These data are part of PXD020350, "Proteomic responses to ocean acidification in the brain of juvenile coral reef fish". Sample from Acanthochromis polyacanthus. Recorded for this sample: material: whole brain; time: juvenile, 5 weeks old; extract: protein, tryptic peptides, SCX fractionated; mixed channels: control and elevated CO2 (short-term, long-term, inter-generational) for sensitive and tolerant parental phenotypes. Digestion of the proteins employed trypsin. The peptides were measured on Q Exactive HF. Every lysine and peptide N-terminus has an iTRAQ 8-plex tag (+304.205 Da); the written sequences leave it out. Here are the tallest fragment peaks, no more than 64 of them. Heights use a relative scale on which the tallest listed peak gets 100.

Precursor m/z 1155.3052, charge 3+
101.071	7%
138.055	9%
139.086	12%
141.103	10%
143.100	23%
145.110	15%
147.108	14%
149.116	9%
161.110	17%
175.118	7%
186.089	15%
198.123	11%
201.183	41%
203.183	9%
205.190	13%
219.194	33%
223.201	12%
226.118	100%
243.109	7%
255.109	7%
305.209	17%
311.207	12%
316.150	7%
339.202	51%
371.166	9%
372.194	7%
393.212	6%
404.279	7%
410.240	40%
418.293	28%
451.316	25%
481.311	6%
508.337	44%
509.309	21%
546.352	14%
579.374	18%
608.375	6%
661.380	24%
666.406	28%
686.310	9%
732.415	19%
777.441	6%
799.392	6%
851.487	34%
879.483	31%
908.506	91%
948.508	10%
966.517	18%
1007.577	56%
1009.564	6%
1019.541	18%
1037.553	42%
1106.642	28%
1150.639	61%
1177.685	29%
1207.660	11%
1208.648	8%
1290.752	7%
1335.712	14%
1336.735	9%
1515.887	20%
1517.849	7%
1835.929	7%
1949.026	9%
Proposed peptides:
1. LQDAFSAIGQNASLDLPQIAVVGGQSAGK | secure
Elemental formula: C138[13C]14H251N41[15N]2O48
Calculated monoisotopic mass: 3462.8932 Da
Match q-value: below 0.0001
Source protein: Dynamin-type G domain-containing protein (A0A3Q1H4R3)
Taxon: Acanthochromis polyacanthus
Observed mass: 3462.894 Da
Residues whose order the peaks leave open: N11-D15, P17-Q18, G24-Q25
Interpreted peaks:
immonium Q: 101.071
internal-GQ: 186.089
internal-PQ-28: 198.123
internal-PQ: 226.118
internal-QN: 243.109
tag ion: 305.209
internal-SLD: 316.150
internal-LPQ: 339.202
internal-GQNA: 371.166
internal-PQIA: 410.240
b1: 418.293
y1: 451.316
y2: 508.337
internal-PQIAV: 509.309
b2: 546.352
y3: 579.374
internal-PQIAVV: 608.375
b3: 661.380
y4: 666.406
b4: 732.415
y5-17: 777.441
y6: 851.487
b5: 879.483
y7: 908.506
b6-18: 948.508
b6: 966.517
y8: 1007.577
a7: 1009.564
b7-18: 1019.541
b7: 1037.553
y9: 1106.642
b8: 1150.639
y10: 1177.685
b9: 1207.660
y11: 1290.752
b10: 1335.712
y13: 1515.887
b15: 1835.929
b16: 1949.026